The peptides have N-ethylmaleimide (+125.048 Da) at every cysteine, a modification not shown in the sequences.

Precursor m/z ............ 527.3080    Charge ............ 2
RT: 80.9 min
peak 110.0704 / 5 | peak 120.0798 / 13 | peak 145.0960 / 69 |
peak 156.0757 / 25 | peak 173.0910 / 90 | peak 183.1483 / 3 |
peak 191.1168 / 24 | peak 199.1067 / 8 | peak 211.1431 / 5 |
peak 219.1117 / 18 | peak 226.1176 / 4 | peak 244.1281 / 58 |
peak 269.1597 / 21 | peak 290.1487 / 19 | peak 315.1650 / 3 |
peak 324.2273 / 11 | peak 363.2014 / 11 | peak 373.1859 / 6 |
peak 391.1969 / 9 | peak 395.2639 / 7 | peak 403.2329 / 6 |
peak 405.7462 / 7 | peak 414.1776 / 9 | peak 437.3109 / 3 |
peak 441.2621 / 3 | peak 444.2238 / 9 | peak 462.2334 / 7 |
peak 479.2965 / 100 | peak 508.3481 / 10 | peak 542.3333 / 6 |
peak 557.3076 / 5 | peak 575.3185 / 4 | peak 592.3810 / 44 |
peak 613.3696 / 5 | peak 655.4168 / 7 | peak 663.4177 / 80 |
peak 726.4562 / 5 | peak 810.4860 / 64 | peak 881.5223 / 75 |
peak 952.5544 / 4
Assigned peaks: immonium H (110.0704), immonium F (120.0798), a2 (145.0960), y1 (156.0757), b2 (173.0910), int LP-CO (183.1483), int AF-CO (191.1168), int LP (211.1431), int AF (219.1117), b3-H2O (226.1176), b3 (244.1281), y2 (269.1597), int AAF (290.1487), int LPI (324.2273), a4 (363.2014), b4-H2O (373.1859), b4 (391.1969), int ALPI (395.2639), int AFAL (403.2329), y7++ (405.7462), int LPIL (437.3109), y8++ (441.2621), b5-H2O (444.2238), b5 (462.2334), y4 (479.2965), b6-H2O (557.3076), b6 (575.3185), y5 (592.3810), y6 (663.4177), y7 (810.4860), y8 (881.5223), y9 (952.5544)
Best hit: TAAFALPILH
Posterior probability: 99%
Formula: C51H80N12O12
Monoisotopic mass: 1052.6019 Da
Bond coverage: 8 of 9
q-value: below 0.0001
Residues the ladder does not order: P7-I8

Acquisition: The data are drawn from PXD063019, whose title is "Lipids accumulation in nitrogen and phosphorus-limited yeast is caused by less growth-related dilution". The study covers Yarrowia lipolytica and Rhodotorula toruloides. Sample conditions: strain: IFO0880; material: cells; method: label-free data-dependent acquisition, Orbitrap Fusion Lumos. The peptides come from proteins digested with trypsin. Fragmentation mode: HCD.